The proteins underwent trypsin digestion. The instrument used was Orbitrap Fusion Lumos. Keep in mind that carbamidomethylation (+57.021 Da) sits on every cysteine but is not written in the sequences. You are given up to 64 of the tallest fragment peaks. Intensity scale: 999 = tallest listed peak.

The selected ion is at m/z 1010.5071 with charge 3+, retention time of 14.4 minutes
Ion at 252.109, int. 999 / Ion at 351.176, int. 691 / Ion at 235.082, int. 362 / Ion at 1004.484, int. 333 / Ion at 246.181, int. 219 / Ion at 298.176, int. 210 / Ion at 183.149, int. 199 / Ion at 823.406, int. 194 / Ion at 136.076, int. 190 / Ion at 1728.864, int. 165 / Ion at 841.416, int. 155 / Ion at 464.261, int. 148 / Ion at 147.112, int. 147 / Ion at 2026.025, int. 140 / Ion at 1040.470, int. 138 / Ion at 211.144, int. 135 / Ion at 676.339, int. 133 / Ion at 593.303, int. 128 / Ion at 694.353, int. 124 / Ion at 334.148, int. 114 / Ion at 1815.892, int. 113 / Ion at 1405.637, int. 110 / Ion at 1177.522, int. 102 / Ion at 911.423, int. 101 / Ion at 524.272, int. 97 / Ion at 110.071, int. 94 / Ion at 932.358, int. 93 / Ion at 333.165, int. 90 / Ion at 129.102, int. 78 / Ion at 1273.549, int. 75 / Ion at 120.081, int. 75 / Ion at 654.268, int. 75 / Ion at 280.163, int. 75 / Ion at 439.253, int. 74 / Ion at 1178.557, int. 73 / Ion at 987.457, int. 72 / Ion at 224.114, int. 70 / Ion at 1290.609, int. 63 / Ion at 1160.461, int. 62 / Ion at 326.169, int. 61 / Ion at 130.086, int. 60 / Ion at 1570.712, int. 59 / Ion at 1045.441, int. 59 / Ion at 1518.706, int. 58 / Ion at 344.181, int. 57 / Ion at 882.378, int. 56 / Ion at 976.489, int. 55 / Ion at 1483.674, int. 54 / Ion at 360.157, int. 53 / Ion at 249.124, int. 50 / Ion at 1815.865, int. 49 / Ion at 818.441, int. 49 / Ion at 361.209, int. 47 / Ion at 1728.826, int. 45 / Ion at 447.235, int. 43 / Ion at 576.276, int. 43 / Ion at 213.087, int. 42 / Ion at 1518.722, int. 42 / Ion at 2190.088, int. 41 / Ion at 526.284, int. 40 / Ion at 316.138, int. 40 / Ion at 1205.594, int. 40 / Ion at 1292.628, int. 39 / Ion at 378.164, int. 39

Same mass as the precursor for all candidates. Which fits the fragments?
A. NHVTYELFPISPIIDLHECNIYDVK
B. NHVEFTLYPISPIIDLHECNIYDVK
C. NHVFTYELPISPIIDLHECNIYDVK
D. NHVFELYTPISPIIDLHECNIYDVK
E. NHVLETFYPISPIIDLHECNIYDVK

It is E, NHVLETFYPISPIIDLHECNIYDVK. Matching the b and y ions to the spectrum gives 16 for A, 17 for B, 16 for C, 16 for D and 20 for E.

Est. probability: 0.99
Matched peaks:
immonium H	110.071
immonium F	120.081
y1-18	129.102
y1-17	130.086
immonium Y	136.076
y1	147.112
PI-28 internal	183.149
PI internal	211.144
a2	224.114
b2-17	235.082
y2	246.181
TF internal	249.124
b2	252.109
PIS-18 internal	280.163
PIS internal	298.176
b3-18	333.165
b3-17	334.148
y3-17	344.181
b3	351.176
ETF-18 internal	360.157
y3	361.209
ETF internal	378.164
PIID internal	439.253
b4-17	447.235
b4	464.261
y4	524.272
b5-17	576.276
b5	593.303
b6-18	676.339
b6	694.353
b7-18	823.406
b7	841.416
y7	911.423
a8	976.489
b8-17	987.457
b8	1004.484
y8	1040.470
y9	1177.522
y10	1290.609
y11	1405.637
y12	1518.722
y14	1728.864
y15	1815.892
y17	2026.025